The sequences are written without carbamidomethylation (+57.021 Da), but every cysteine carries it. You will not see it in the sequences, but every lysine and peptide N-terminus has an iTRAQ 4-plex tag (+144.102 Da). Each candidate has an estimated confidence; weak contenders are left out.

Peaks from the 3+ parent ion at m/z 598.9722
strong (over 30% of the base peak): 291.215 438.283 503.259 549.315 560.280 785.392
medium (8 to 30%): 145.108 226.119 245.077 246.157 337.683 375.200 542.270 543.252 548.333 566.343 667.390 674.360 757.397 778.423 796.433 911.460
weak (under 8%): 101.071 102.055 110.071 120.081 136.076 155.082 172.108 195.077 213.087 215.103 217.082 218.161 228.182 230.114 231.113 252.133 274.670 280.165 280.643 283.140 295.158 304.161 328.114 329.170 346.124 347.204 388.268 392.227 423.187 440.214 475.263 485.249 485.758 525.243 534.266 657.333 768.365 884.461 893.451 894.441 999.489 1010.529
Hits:
#1 TEQGPQVDETQFK [99%]
PTMs: only the fixed ones | Calculated mass: 1793.9039 Da | Bond coverage: 12 of 12 | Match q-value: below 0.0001 | Protein: Aldehyde dehydrogenase, mitochondrial (Aldh2, P47738) | Position in protein: 358-370 | Neutral mass: 1793.895 Da
Peak annotations: 101.071 (immonium Q); 102.055 (immonium E); 120.081 (immonium F); 145.108 (cleaved tag); 155.082 (int(GP)); 215.103 (int(VD)); 217.082 (int(DE-CO)); 218.161 (a1); 226.119 (int(PQ)); 230.114 (int(TQ)); 245.077 (int(DE)); 246.157 (b1); 283.140 (int(QGP)); 291.215 (y1); 328.114 (int(DET-H2O)); 346.124 (int(DET)); 347.204 (a2); 375.200 (b2); 438.283 (y2); 440.214 (int(PQVD)); 475.263 (a3); 485.249 (b3-H2O); 503.259 (b3); 542.270 (b4-H2O); 543.252 (b4-NH3); 548.333 (y3-H2O); 549.315 (y3-NH3); 560.280 (b4); 566.343 (y3); 657.333 (b5); 667.390 (y4); 757.397 (a6); 768.365 (b6-NH3); 778.423 (y5-H2O); 785.392 (b6); 796.433 (y5); 884.461 (b7); 893.451 (y6-H2O); 894.441 (y6-NH3); 911.460 (y6); 999.489 (b8); 1010.529 (y7)

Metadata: The material is from Mus musculus. The sample: material: sperm; itraq mix: Cmtm4 knockout and wild type. Proteolysis was carried out with trypsin. Instrument | Q Exactive.